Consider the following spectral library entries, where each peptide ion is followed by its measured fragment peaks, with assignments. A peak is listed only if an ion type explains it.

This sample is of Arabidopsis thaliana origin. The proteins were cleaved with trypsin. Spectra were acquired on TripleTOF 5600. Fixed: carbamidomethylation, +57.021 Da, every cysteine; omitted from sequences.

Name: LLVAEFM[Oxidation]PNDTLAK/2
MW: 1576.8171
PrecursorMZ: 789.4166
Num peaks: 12
199.181 19 a2
227.177 32 b2
277.119 7 int. EF
326.238 9 b3
661.353 11 y6
758.412 100 y7
905.456 21 y8
988.507 14 y9-CH4SO
1052.511 35 y9
1181.540 35 y10
1252.596 32 y11
1351.639 17 y12
Match confidence: 99%

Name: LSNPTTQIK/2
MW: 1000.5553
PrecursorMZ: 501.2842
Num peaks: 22
147.115 3 y1
173.129 7 a2
201.124 7 b2
202.085 2 int. SN
260.198 3 y2
297.158 8 b3-H2O
315.167 6 b3
371.227 3 y3-NH3
388.254 3 y3
401.227 12 y7 2+
428.214 8 int. PTTQ
489.305 9 y4
541.298 9 int. PTTQI
572.347 2 y5-H2O
590.355 13 y5
669.392 8 y6-H2O
687.404 100 y6
742.373 2 b7
783.443 3 y7-H2O
801.449 43 y7
870.469 9 y8-H2O
888.481 35 y8
Match confidence: 99%

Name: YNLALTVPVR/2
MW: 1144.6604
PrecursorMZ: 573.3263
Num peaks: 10
278.115 60 b2
363.198 10 a3
371.238 16 y3
391.203 36 b3
462.234 16 b4
470.302 32 y4
571.354 52 y5
684.442 100 y6
755.480 71 y7
868.559 71 y8
Match confidence: 90%

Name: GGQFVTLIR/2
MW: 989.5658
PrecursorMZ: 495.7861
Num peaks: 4
243.109 29 b3
502.334 81 y4
601.402 63 y5
748.471 100 y6
Match confidence: 99%